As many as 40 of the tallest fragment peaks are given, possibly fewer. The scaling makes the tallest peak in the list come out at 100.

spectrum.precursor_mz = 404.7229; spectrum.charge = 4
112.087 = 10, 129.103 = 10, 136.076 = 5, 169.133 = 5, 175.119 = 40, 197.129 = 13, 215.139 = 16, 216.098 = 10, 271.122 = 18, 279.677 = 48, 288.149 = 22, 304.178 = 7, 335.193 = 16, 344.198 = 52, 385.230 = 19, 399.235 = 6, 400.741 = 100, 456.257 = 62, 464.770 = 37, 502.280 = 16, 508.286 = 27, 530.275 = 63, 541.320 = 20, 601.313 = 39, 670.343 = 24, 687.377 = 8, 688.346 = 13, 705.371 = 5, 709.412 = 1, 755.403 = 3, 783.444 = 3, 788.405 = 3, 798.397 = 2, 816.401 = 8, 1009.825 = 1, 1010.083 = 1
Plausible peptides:
1. MRLEASQLEGVARR [99%]
Modified residues: none; Monoisotopic mass: 1614.8624 Da; Mass error: +0.1 ppm; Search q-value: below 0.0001; From protein: Msx2-interacting protein (Spen, Q62504); Residues: 3533-3546; Measured neutral mass: 1614.862 Da; Residues whose order the peaks leave open: M1-R2, L3-E4, G10-R13
Annotation:
112.087 → imm. R-NH3
175.119 → y1
216.098 → internal-SQ
271.122 → b2-NH3
279.677 → y5^2+
288.149 → b2
335.193 → y6-H2O^2+
344.198 → y6^2+
385.230 → y3-NH3
399.235 → internal-RLE
400.741 → y7^2+
456.257 → y8-NH3^2+
464.770 → y8^2+
502.280 → a4
508.286 → y9^2+
530.275 → b4
541.320 → y5-NH3
601.313 → b5
688.346 → b6
783.444 → y7-NH3
788.405 → a7
798.397 → b7-H2O
816.401 → b7

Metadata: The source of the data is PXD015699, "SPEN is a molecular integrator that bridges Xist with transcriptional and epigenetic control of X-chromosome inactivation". Sample from Mus musculus. Conditions of this sample: material: nuclear extract; extract: GFP-trap immunoprecipitate. Proteolytic enzyme: trypsin. Acquisition details: instrument Q Exactive HF-X, fragmentation HCD.